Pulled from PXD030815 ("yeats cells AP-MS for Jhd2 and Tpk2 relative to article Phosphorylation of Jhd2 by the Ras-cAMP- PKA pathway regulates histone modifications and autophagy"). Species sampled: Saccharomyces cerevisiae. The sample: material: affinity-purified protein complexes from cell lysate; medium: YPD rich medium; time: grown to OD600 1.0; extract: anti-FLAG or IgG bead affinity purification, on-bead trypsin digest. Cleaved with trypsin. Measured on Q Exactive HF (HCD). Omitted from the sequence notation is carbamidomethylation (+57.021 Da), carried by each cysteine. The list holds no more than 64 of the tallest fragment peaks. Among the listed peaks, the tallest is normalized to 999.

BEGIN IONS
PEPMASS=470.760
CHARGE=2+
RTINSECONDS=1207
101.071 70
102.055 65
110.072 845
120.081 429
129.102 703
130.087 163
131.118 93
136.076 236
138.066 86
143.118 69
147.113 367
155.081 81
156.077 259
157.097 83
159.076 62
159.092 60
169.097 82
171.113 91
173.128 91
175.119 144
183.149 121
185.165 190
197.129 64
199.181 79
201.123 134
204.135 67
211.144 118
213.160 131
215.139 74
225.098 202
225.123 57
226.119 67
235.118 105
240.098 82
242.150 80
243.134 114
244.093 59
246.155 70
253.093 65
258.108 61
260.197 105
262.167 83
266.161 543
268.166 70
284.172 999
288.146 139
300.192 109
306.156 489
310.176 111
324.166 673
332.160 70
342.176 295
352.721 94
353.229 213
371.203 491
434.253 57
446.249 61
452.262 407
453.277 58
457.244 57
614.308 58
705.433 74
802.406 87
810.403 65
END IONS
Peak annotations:
| m/z | ion |
|---|---|
| 147.113 | y1 +K |
| 310.176 | y2 +Y |
| 457.244 | y3 +F |
| 242.150 | b2 +LQ |
| 129.102 | y1-H2O |
| 130.087 | y1-NH3 |
| 810.403 | y6-NH3 |
| 225.123 | b2-NH3 |
| 614.308 | b5-NH3 |
| 101.071 | imm. Q |
| 102.055 | imm. E |
| 120.081 | imm. F |
| 136.076 | imm. Y |
Plausible peptides:
1) LQELFYK, 40%
2) other, 60%
Precursor neutral mass: 939.505 Da